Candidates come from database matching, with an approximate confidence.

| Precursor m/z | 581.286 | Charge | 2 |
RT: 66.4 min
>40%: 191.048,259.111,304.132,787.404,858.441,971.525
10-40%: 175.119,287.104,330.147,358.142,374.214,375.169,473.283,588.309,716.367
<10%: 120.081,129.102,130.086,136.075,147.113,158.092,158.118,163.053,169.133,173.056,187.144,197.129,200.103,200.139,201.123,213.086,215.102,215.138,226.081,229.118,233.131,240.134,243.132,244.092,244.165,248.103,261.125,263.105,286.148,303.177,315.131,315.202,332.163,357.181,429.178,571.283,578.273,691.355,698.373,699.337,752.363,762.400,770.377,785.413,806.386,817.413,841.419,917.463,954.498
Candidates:
#1 (carb)-M(ox)LAAQDVAQR (confidence 99%)
Modified residues: carbamylation on the N-terminus and oxidation on M1
Protein: Small ribosomal subunit protein uS11 (RPS14, P62263)
Organism: Homo sapiens
Observed mass: 1160.557 Da
Peak labels:
158.092 y1-NH3
163.053 a1
175.119 y1
191.048 b1
200.103 internal AQ
215.102 internal DV
240.134 b2-CH4SO
244.092 internal QD
286.148 y2-NH3
303.177 y2
304.132 b2
315.131 internal AQD
374.214 y3
375.169 b3
473.283 y4
571.283 y5-NH3
588.309 y5
699.337 y6-NH3
716.367 y6
770.377 y7-NH3
787.404 y7
841.419 y8-NH3
858.441 y8
954.498 y9-NH3
971.525 y9

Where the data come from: The sample was sourced from Homo sapiens. Sample details: run type: fraction series; strain: HEK293; material: cells; dose: 250 µg peptide; fraction: 01. Frag. method: HCD.